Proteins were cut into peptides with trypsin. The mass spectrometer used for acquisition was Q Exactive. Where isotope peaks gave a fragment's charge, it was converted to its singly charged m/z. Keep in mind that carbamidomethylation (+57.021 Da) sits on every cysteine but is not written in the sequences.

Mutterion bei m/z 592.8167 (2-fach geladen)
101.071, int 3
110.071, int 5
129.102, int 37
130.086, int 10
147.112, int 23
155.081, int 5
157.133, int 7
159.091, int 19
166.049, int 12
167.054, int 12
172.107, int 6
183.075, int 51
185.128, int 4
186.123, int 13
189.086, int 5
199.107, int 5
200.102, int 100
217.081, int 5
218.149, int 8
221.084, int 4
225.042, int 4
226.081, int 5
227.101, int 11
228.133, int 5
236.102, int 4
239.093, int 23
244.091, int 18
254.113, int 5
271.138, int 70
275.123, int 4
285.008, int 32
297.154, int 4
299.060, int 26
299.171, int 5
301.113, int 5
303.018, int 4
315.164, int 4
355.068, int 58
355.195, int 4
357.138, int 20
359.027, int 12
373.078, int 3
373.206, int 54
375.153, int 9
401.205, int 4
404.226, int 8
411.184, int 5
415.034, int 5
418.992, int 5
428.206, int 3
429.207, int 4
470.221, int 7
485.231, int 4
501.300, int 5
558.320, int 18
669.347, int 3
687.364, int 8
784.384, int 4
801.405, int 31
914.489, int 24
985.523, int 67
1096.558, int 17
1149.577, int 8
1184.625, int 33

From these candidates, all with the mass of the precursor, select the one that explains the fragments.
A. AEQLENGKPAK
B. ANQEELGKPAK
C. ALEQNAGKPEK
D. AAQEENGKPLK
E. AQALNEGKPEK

Answer: E

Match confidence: high, 99%
Annotated peaks:
- 101.07: imm Q
- 129.10: y1-H2O
- 130.09: y1-NH3
- 147.11: y1
- 157.13: internal-AL-CO
- 172.11: a2
- 183.08: b2-NH3
- 185.13: internal-AL
- 186.12: internal-GK
- 199.11: internal-PE-CO
- 200.10: b2
- 226.08: internal-NE-H2O
- 227.10: internal-PE
- 228.13: internal-LN
- 244.09: internal-NE
- 254.11: b3-NH3
- 271.14: b3
- 297.15: internal-EGK-H2O
- 299.17: internal-ALN
- 301.11: internal-NEG
- 315.16: internal-EGK
- 355.20: y3-H2O
- 373.21: y3
- 401.21: y7^2+
- 429.21: internal-NEGK
- 501.30: y4
- 558.32: y5
- 669.35: y6-H2O
- 687.36: y6
- 784.38: y7-NH3
- 801.41: y7
- 914.49: y8
- 985.52: y9
- 1096.56: y10-NH3
- 1184.63: parent